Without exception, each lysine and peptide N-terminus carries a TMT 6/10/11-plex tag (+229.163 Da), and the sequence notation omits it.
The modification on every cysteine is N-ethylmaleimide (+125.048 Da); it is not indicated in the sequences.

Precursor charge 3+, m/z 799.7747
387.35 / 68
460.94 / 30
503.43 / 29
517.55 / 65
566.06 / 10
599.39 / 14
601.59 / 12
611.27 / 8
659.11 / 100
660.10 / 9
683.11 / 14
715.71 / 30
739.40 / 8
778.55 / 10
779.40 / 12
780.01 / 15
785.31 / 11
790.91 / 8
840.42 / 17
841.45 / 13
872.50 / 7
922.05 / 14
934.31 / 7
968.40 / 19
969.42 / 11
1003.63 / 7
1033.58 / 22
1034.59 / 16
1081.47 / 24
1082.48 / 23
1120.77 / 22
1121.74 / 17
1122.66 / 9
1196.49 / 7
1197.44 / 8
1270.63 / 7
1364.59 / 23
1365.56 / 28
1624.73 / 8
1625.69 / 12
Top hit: AKDFLPADIQTQFAMSR (99%)
Chemical formula: C102[13C]8H175N25[15N]2O30S | Error: +3.9 ppm | Bonds covered: 9 of 16 | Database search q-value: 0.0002 | From protein: Sorting nexin-8 (Snx8, Q8CFD4) | Location: 201-217 | Organism: Mus musculus | Order taken from the database: A1-D3, T11-Q12, F13-R17
Matched peaks: {"y5": 611.27, "y7": 840.42, "y8": 968.40, "y9": 1081.47, "y10": 1196.49, "y12": 1364.59, "y12++": 683.11, "y14": 1624.73, "b3++": 387.35, "b4++": 460.94, "b5": 1033.58, "b5++": 517.55, "b6++": 566.06, "b7++": 601.59, "b8++": 659.11, "b9++": 715.71, "b10++": 779.40, "y6 or y13++": 739.40, "y8 M+1": 969.42, "b5 M+1": 1034.59}

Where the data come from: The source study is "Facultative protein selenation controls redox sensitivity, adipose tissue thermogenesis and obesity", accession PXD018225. The sample under study is from Mus musculus. The proteins underwent trypsin digestion. Tandem mass spectra were obtained on LTQ Orbitrap Velos by means of CID fragmentation. Fragment tolerance: 0.5 m/z.